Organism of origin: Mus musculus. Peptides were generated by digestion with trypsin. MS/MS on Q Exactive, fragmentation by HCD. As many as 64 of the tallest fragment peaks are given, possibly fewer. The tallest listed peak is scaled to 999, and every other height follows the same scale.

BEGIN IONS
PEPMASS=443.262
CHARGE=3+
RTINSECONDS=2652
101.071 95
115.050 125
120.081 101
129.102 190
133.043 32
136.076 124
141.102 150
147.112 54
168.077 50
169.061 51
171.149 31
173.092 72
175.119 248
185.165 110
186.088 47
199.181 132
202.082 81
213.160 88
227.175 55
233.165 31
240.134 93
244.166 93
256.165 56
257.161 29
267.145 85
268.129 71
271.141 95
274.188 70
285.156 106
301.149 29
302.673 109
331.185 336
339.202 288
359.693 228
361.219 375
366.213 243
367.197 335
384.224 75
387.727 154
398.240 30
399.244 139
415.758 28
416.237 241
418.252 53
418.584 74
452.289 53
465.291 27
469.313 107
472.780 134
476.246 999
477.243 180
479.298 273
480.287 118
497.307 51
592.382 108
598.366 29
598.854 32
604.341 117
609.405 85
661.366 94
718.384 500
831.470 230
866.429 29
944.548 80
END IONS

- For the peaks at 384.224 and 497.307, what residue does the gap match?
  gap=113.083; residue=leucine or isoleucine (L/I); residue mass=113.084

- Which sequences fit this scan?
  #1 QGVVLLK[+114.0429]DSVR: 0.99

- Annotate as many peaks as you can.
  [(101.071, "a1"), (168.077, "b2-H2O"), (169.061, "b2-NH3"), (175.119, "y1"), (185.165, "int(VL-CO)"), (186.088, "b2"), (199.181, "int(LL-CO)"), (213.160, "int(VL)"), (227.175, "int(LL)"), (256.165, "int(GVV)"), (257.161, "a3"), (267.145, "b3-H2O"), (268.129, "b3-NH3"), (274.188, "y2"), (285.156, "b3"), (359.693, "y5++"), (361.219, "y3"), (366.213, "b4-H2O"), (367.197, "b4-NH3"), (384.224, "b4"), (416.237, "y6++"), (418.252, "b7-NH3++"), (469.313, "a5"), (472.780, "y7++"), (476.246, "y4"), (479.298, "b5-H2O"), (497.307, "b5"), (592.382, "b6-H2O"), (718.384, "y5"), (831.470, "y6"), (944.548, "y7")]

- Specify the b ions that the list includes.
  b2, b3, b4 and b5.